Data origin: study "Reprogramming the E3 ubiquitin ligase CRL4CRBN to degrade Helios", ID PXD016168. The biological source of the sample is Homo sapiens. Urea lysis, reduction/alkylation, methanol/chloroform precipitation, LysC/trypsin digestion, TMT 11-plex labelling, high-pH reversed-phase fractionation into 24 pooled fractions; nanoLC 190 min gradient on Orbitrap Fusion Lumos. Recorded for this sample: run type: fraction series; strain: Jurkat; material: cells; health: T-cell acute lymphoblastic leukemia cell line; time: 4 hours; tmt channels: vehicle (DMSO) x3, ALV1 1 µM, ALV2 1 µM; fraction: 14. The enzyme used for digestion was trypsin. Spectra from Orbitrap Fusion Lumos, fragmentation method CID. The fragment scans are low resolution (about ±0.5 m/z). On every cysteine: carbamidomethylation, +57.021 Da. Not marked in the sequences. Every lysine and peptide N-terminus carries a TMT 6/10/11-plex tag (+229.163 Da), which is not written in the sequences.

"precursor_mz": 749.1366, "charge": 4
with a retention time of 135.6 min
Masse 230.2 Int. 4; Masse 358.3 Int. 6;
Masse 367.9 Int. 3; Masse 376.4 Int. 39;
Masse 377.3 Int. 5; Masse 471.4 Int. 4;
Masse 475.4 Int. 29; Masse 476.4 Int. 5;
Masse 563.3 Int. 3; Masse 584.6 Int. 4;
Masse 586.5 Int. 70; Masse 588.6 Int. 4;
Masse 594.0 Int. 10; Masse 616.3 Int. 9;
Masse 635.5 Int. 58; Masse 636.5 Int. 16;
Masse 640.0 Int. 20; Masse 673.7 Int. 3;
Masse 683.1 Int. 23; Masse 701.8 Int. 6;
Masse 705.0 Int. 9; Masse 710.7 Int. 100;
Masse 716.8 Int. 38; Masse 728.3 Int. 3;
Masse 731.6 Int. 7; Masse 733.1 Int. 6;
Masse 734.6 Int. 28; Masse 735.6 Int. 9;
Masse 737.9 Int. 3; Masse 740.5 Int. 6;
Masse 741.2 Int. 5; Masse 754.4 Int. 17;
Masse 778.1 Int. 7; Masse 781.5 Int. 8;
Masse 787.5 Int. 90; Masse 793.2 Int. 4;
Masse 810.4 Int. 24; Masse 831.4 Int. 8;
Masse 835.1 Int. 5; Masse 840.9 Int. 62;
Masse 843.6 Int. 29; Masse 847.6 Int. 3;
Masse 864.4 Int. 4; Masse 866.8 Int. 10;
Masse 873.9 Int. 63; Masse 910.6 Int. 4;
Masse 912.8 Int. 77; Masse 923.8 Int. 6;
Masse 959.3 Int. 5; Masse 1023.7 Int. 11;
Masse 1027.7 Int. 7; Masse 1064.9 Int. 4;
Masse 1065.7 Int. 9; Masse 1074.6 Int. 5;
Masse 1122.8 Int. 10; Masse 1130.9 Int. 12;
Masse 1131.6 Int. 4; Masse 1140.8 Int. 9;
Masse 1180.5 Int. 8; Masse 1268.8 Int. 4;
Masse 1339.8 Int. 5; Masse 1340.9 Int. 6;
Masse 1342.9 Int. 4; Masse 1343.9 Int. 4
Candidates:
1. DDSHPVHVDNCILNAETLVCVK 0.99
Theoretical neutral mass: 2992.5152 Da
Precursor mass error: +0.7 ppm
Explained intensity: 57%
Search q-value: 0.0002
Source protein: Prolyl 3-hydroxylase 1 (P3H1, Q32P28)
Location: 581-602
Measured neutral mass: 2992.517 Da
Order not fixed by the main ion series: D1-P5, V6-I12
Fragment matches:
Masse 230.2 Int. 4 unknown; Masse 358.3 Int. 6 y1-H2O;
Masse 367.9 Int. 3 y4(2+); Masse 376.4 Int. 39 y1;
Masse 377.3 Int. 5 y1 13C; Masse 471.4 Int. 4 unknown;
Masse 475.4 Int. 29 y2; Masse 476.4 Int. 5 y2 13C;
Masse 563.3 Int. 3 unknown; Masse 584.6 Int. 4 unknown;
Masse 586.5 Int. 70 unknown; Masse 588.6 Int. 4 unknown;
Masse 594.0 Int. 10 unknown; Masse 616.3 Int. 9 b9(2+) or b14(3+);
Masse 635.5 Int. 58 y3; Masse 636.5 Int. 16 y3 13C;
Masse 640.0 Int. 20 b15(3+); Masse 673.7 Int. 3 unknown;
Masse 683.1 Int. 23 b16(3+); Masse 701.8 Int. 6 unknown;
Masse 705.0 Int. 9 unknown; Masse 710.7 Int. 100 unknown;
Masse 716.8 Int. 38 b17(3+); Masse 728.3 Int. 3 unknown;
Masse 731.6 Int. 7 unknown; Masse 733.1 Int. 6 unknown;
Masse 734.6 Int. 28 y4; Masse 735.6 Int. 9 y4 13C;
Masse 737.9 Int. 3 unknown; Masse 740.5 Int. 6 unknown;
Masse 741.2 Int. 5 unknown; Masse 754.4 Int. 17 b18(3+);
Masse 778.1 Int. 7 unknown; Masse 781.5 Int. 8 b5;
Masse 787.5 Int. 90 b19(3+); Masse 793.2 Int. 4 unknown;
Masse 810.4 Int. 24 b12(2+); Masse 831.4 Int. 8 unknown;
Masse 835.1 Int. 5 unknown; Masse 840.9 Int. 62 b20(3+);
Masse 843.6 Int. 29 unknown; Masse 847.6 Int. 3 y5;
Masse 864.4 Int. 4 unknown; Masse 866.8 Int. 10 b13(2+);
Masse 873.9 Int. 63 b21(3+); Masse 910.6 Int. 4 unknown;
Masse 912.8 Int. 77 unknown; Masse 923.8 Int. 6 b14(2+);
Masse 959.3 Int. 5 b15(2+); Masse 1023.7 Int. 11 b16(2+);
Masse 1027.7 Int. 7 unknown; Masse 1064.9 Int. 4 unknown;
Masse 1065.7 Int. 9 unknown; Masse 1074.6 Int. 5 unknown;
Masse 1122.8 Int. 10 unknown; Masse 1130.9 Int. 12 b18(2+);
Masse 1131.6 Int. 4 y8-NH3; Masse 1140.8 Int. 9 unknown;
Masse 1180.5 Int. 8 b19(2+); Masse 1268.8 Int. 4 unknown;
Masse 1339.8 Int. 5 unknown; Masse 1340.9 Int. 6 unknown;
Masse 1342.9 Int. 4 unknown; Masse 1343.9 Int. 4 unknown